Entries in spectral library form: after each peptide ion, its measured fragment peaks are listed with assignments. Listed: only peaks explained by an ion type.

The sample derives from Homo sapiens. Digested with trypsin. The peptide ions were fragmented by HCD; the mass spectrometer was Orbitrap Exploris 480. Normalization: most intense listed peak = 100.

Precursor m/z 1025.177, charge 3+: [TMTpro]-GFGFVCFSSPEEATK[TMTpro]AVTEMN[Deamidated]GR
[120.081,43.7] [immonium F]
[175.119,42.2] [y1]
[232.140,100.0] [y2]
[305.214,34.0] [cleaved tag]
[347.168,17.4] [y3]
[362.236,9.0] [b1]
[478.206,9.8] [y4]
[481.307,6.5] [a2]
[509.304,10.7] [b2]
[566.323,10.8] [b3]
[676.432,23.4] [ATK[TMTpro]A internal]
[685.397,7.8] [a4]
[713.394,20.7] [b4]
[807.367,7.2] [y7]
[812.461,9.3] [b5]
[915.477,8.7] [b6]
Chance of being right: 99%

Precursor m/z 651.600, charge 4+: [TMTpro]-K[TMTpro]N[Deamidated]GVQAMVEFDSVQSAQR
[120.081,100.0] [immonium F]
[175.119,66.1] [y1]
[305.214,54.2] [cleaved tag]
[426.775,19.6] [b2(2+)]
[455.286,17.3] [b3(2+)]
[461.247,14.3] [y4]
[504.821,33.5] [b4(2+)]
[568.849,44.4] [b5(2+)]
[589.305,27.4] [y5]
[604.368,68.8] [b6(2+)]
[669.887,22.1] [b7(2+)]
[719.422,12.8] [b8(2+)]
[775.404,22.3] [y7]
[890.431,23.2] [y8]
[1037.503,11.6] [y9]
[1166.545,13.0] [y10]
Chance of being right: 99%

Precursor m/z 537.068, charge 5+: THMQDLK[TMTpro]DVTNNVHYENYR
[110.071,100.0] [immonium H]
[136.076,16.1] [immonium Y]
[158.093,7.0] [y1-17]
[175.119,28.2] [y1]
[187.108,31.2] [DV-28 internal]
[201.123,7.0] [VT internal]
[211.119,6.9] [a2]
[215.103,6.6] [DV internal]
[216.098,26.7] [TN internal]
[229.093,12.5] [NN internal]
[239.114,90.4] [b2]
[269.107,5.2] [HM internal]
[273.135,6.3] [HY-28 internal]
[301.129,7.8] [HY internal]
[305.214,72.2] [cleaved tag]
[330.141,15.2] [TNN internal]
[352.144,5.4] [b3-18]
[370.154,41.5] [b3]
[375.133,7.1] [MQD internal]
[441.199,20.3] [y6(2+)]
[452.225,14.2] [y3]
[498.213,13.4] [b4]
[512.192,7.6] [HMQD internal]
[548.336,31.3] [K[TMTpro]D internal]
[579.816,6.7] [b7(2+)]
[581.267,23.6] [y4]
[604.775,6.1] [y9(2+)]
[613.239,83.3] [b5]
[637.330,13.7] [b8(2+)]
[655.299,13.4] [y10(2+)]
[661.420,6.8] [DLK[TMTpro] internal]
[744.331,65.4] [y5]
[776.448,5.5] [DLK[TMTpro]D internal]
[864.362,6.4] [y6-17]
[881.390,77.7] [y6]
[980.457,14.9] [y7]
[1094.500,10.3] [y8]
[1208.543,6.1] [y9]
Chance of being right: 99%